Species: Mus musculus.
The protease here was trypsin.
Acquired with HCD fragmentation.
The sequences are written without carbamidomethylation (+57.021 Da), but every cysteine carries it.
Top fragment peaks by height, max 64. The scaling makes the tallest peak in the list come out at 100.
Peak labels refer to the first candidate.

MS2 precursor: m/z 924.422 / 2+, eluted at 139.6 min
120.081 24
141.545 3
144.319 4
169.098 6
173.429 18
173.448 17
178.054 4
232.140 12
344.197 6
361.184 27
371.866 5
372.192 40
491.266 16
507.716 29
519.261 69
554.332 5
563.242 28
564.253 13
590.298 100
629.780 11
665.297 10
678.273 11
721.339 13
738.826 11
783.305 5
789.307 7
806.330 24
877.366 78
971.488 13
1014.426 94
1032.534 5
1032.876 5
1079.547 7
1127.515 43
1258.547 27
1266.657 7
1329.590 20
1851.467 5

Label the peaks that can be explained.
y2+ +GR = 232.14 | y3+ +E = 361.18 | y5+ +SD = 563.24 | y6+ +D = 678.27 | y7+ +Q = 806.33 | y8+ +A = 877.37 | y9+ +H = 1014.43 | y9++ = 507.72 | y10+ +L = 1127.52 | y10++ = 564.25 | y11+ +M = 1258.55 | y11++ = 629.78 | y12+ +A = 1329.59 | y12++ = 665.30 | y13++ +F = 738.83 | b3+ +[-17.0265]-QFL = 372.19 | b4+ +F = 519.26 | b5+ +A = 590.30 | b6+ +M = 721.34 | b8+ +LH = 971.49 | y7-NH3+ = 789.31 | a3+ = 344.20 | a4+ = 491.27 | immonium F = 120.08

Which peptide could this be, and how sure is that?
{"[-17.0265]-QFLFAMLHAQDSDEGR": "99%"}

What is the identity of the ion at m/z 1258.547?
For m/z 1258.547, the assignment is y11+: the last 11 residues (MLHAQDSDEGR), charge 1+.

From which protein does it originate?
X-linked retinitis pigmentosa GTPase regulator-interacting protein 1 (Rpgrip1, Q9EPQ2), residues 1236 to 1251.

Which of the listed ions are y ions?
y2, y3, y5, y6, y7, y8, y9, y10, y11, y12 and y13.

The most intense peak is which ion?
Ion: b5+. m/z: 590.298. Corresponds to the first 5 residues (QFLFA), charge 1+.